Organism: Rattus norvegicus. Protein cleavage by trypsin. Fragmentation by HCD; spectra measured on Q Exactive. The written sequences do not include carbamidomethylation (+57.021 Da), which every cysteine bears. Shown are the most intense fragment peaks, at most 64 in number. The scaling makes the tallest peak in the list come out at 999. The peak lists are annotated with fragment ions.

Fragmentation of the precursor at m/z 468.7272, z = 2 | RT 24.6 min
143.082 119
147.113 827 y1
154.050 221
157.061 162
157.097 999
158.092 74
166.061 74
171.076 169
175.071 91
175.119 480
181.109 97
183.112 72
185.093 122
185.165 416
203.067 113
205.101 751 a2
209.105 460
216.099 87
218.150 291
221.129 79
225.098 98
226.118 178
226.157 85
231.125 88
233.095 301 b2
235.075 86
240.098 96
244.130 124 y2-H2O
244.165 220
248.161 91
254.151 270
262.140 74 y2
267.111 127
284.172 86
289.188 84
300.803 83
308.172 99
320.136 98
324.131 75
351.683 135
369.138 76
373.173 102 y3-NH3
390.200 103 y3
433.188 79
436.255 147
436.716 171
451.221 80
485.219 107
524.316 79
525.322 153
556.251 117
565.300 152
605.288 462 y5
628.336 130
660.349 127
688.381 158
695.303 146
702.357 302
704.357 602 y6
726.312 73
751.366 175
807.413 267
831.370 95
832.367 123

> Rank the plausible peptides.
TMVSQQDK
Probability correct: 98%

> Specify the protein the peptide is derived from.
ATP-binding cassette sub-family D member 3 (Abcd3, P16970), residues 409 to 416.